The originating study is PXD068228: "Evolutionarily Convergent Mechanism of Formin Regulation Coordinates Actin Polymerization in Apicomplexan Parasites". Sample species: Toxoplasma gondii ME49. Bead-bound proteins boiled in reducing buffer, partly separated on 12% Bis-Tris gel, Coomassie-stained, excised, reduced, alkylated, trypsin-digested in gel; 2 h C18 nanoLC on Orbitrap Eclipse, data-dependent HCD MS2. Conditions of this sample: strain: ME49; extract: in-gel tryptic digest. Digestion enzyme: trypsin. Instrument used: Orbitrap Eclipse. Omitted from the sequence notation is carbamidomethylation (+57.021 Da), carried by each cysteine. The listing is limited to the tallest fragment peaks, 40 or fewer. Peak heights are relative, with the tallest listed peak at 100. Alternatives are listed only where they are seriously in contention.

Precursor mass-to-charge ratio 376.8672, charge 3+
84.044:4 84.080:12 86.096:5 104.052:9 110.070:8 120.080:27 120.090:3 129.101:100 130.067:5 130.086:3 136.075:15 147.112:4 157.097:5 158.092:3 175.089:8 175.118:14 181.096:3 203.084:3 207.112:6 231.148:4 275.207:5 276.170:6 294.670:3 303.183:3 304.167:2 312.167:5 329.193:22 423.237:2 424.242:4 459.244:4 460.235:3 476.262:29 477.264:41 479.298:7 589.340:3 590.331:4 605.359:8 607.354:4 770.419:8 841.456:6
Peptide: GVMAYQGFKK, almost certain, 99%
Modified residues: none
Molecular formula: C52H81N13O13S
Calculated mass: 1127.5798 Da
Mass error: +0.0 ppm
Bonds covered: 7 of 9
Protein match: Alveolin domain containing intermediate filament IMC3 (ALV3, A0A125YIN2)
Ions assigned:
129.101 a2
120.080 immonium F
136.075 immonium Y
84.080 immonium K-NH3
104.052 immonium M
175.089 int MA-CO
770.419 y6
479.298 y4
841.456 y7
276.170 int FK
157.097 b2
275.207 y2
147.112 y1
590.331 y5-NH3
84.044 immonium Q-NH3
607.354 y5
203.084 int MA
130.086 y1-NH3